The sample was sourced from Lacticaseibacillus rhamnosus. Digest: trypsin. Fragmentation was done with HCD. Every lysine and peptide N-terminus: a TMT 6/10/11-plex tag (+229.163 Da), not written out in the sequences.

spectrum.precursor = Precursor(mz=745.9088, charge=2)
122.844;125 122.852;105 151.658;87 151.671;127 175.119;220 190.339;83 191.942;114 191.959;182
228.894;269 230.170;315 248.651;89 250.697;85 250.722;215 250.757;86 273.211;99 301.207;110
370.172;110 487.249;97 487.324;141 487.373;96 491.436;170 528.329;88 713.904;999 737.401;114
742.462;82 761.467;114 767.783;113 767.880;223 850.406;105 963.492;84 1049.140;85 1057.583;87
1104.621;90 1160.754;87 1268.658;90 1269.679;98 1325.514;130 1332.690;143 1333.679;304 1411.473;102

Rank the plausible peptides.
  AQVITFQSPDR: 0.99

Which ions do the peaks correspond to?
y1 at 175.119, cleaved tag at 230.170, a1 at 273.211, b1 at 301.207, y3-NH3 at 370.172, b3 at 528.329, parent-NH3 2+ at 737.401, b5 at 742.462, y7 at 850.406, y8 at 963.492, b8 at 1104.621

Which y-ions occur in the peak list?
y1, y7 and y8.

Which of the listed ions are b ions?
b1, b3, b5 and b8.